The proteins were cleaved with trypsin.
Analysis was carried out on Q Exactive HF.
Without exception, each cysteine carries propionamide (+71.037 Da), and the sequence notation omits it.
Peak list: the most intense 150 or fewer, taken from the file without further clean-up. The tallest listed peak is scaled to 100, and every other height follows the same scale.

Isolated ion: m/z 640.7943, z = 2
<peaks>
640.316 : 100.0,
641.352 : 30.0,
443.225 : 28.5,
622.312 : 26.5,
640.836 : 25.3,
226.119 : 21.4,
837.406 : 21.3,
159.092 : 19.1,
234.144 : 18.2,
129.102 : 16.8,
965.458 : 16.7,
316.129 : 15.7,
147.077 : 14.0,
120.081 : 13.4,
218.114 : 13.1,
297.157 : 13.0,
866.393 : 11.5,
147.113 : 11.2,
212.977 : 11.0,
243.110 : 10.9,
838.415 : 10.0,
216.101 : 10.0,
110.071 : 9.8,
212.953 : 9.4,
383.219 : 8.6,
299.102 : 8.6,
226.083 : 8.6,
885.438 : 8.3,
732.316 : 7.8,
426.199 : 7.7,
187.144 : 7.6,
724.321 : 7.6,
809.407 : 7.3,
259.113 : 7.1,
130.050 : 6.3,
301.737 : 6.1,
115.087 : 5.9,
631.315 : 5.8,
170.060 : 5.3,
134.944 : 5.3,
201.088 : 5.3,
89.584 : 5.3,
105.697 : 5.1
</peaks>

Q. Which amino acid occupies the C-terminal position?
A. K (lysine).

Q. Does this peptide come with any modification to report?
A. No.

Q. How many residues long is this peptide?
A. Peptide length = 10 residues.

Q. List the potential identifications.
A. WEVDEMKESK
Conf.: confident

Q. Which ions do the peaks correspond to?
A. 129.102 y1-H2O | 147.113 y1 | 159.092 imm W | 234.144 y2 | 316.129 b2 | 866.393 y7 | 965.458 y8

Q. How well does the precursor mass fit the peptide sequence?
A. The expected m/z is 640.7950, making the error -1.1 ppm.

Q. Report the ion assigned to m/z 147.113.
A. That peak, m/z 147.113, is y1: the last residue (K), charge 1+.